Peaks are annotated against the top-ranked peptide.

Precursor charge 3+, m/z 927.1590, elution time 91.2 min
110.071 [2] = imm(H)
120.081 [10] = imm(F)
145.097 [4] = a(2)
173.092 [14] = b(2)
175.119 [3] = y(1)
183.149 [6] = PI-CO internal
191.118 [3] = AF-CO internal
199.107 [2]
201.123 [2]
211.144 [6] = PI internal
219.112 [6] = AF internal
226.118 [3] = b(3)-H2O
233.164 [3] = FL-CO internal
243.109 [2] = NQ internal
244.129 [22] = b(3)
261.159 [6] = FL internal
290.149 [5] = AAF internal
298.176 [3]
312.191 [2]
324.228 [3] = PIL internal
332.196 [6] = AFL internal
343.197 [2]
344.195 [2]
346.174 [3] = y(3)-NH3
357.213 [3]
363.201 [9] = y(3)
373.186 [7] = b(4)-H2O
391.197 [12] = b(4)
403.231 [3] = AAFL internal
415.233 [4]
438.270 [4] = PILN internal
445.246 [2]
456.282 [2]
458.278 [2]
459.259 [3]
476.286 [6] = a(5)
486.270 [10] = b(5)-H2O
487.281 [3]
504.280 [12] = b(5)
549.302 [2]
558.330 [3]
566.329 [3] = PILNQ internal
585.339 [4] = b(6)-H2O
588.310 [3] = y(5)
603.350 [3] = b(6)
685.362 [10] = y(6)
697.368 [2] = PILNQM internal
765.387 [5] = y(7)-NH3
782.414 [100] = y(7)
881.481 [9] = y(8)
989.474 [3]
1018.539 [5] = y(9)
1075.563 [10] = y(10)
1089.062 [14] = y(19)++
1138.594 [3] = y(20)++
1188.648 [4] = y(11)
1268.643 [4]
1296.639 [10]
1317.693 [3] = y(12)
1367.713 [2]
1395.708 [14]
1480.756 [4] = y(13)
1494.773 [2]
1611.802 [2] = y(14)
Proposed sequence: TAAFLVPILNQMYELGHVPPPQSTR 0.99
Mods: none; Elemental formula: C127H199N33O35S; Bonds covered: 17 of 24; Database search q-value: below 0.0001; Neutral mass: 2778.455 Da

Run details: Sample from Drosophila melanogaster. Digest: trypsin. MS instrument: Q Exactive | fragmentation: HCD.